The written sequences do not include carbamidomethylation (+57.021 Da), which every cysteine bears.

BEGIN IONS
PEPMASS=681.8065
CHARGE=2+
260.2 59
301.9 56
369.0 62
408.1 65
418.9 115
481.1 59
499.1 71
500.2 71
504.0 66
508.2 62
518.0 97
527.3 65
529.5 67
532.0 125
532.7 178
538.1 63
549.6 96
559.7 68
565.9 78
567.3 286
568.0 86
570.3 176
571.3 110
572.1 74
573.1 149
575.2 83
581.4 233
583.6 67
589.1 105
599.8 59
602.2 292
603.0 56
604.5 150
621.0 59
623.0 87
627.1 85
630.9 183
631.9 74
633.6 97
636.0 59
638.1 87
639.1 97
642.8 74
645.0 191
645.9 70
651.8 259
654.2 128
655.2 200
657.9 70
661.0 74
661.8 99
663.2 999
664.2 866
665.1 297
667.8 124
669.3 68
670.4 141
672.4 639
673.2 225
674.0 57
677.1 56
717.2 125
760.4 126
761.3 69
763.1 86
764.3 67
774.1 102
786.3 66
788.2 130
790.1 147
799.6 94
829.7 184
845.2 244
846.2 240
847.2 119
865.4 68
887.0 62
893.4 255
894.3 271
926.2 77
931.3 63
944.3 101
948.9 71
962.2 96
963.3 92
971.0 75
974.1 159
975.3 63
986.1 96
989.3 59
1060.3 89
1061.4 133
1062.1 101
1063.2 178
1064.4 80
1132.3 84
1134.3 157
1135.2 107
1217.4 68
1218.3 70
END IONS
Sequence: DDASEGADDGAVIK
Estimated confidence: probable, 90%
Modified residues: none | Elemental formula: C54H87N15O26 | Monoisotopic mass: 1361.5947 Da | Precursor mass error: +2.8 ppm | Intensity explained: 17% | Bond coverage: 8 of 13 | Protein: pantothenate kinase (KP509_06G026300, A0A8T2UQZ6) | Protein positions: 175-188 | Taxon: Ceratopteris richardii
Peak labels: 672.4: parent-H2O++; 602.2: y6; 845.2: y9; 974.1: y10; 1061.4: y11; 788.2: y8; 717.2: y7; 518.0: b5; 986.1: b11-H2O; 1132.3: y12; 575.2: b6; 975.3: y10 isotope; 260.2: y2; 603.0: y6 isotope; 301.9: b3

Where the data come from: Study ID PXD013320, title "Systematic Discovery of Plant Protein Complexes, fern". Derived from Ceratopteris richardii. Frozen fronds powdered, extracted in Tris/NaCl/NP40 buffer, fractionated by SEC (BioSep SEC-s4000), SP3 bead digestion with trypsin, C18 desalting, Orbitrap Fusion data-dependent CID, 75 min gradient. Recorded for this sample: run type: fraction series; material: frond extract; extract: native extract, size exclusion chromatography. Peptides were generated by digestion with trypsin. Which instrument? Orbitrap Fusion. Fragment m/z values are accurate only to about 0.5.